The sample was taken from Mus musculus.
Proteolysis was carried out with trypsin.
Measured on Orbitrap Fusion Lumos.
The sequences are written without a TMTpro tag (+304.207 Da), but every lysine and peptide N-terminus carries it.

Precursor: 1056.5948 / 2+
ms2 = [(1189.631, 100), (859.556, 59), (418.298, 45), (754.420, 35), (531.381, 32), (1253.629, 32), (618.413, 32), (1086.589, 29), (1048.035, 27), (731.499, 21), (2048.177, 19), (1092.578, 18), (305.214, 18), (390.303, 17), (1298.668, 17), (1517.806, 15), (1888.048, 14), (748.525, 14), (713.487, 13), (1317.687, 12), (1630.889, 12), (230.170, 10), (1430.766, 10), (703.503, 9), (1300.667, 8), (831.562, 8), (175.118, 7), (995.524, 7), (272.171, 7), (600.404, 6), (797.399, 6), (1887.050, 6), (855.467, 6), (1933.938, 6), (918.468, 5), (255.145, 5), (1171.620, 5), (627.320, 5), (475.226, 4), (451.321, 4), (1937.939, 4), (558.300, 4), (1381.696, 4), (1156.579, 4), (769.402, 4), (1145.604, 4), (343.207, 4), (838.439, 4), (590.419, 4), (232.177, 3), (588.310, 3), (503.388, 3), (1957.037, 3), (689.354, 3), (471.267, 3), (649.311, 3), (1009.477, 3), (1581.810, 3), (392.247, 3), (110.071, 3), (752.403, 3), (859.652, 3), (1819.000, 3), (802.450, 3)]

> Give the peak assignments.
175.118  y1
255.145  y2-NH3
272.171  y2
305.214  intact tag
343.207  y3
390.303  a1
418.298  b1
471.267  y4
503.388  a2
531.381  b2
558.300  y5
590.419  a3
600.404  b3-H2O
618.413  b3
627.320  y12 2+
703.503  a4
713.487  b4-H2O
731.499  b4
754.420  y7
831.562  a5
838.439  y8-NH3
855.467  y8
859.556  b5
995.524  y10-CH4SO
1092.578  y11-CH4SO
1156.579  y11
1189.631  y12-CH4SO
1253.629  y12
1317.687  y13-CH4SO
1381.696  y13
1430.766  y14-CH4SO
1517.806  y15-CH4SO
1581.810  y15
1630.889  y16-CH4SO

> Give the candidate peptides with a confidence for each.
1. LLSLQPPGM[Oxidation]TPVSQAPR (99%)

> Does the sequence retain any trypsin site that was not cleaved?
It has none.

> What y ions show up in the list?
y1, y2, y3, y4, y5, y7, y8, y11, y12, y13 and y15.